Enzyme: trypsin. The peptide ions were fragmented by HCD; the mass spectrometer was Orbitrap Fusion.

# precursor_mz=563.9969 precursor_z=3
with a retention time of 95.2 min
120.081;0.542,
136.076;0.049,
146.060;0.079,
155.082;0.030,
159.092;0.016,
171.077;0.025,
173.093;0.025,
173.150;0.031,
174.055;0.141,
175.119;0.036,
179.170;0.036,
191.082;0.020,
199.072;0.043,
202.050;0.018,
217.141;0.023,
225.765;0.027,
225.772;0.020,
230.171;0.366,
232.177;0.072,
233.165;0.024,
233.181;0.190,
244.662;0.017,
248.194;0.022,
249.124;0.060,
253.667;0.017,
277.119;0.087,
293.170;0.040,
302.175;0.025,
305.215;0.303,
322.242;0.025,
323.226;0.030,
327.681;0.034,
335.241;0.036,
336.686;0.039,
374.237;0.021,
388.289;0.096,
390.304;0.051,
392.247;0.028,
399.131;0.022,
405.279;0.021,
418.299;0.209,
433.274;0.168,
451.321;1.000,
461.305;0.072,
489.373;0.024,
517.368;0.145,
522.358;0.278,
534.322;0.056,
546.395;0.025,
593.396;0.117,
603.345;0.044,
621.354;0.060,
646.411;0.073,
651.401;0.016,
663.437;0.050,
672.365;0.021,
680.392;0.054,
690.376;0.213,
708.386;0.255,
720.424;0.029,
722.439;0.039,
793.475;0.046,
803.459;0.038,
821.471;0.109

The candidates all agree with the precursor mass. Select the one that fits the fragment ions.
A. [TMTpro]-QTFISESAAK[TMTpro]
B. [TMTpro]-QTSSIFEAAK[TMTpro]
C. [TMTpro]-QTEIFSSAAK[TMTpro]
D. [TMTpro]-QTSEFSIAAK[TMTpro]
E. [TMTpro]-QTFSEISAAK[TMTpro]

B - [TMTpro]-QTSSIFEAAK[TMTpro].

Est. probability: 99%
What each peak is: 451.321 y1; 120.081 imm F; 305.215 whole tag; 522.358 y2; 708.386 b4; 690.376 b4-H2O; 433.274 b1; 593.396 y3; 821.471 b5; 277.119 internal-FE; 621.354 b3; 249.124 internal-FE-CO; 534.322 b2; 680.392 a4; 793.475 a5; 603.345 b3-H2O; 722.439 y4; 803.459 b5-H2O; 405.279 a1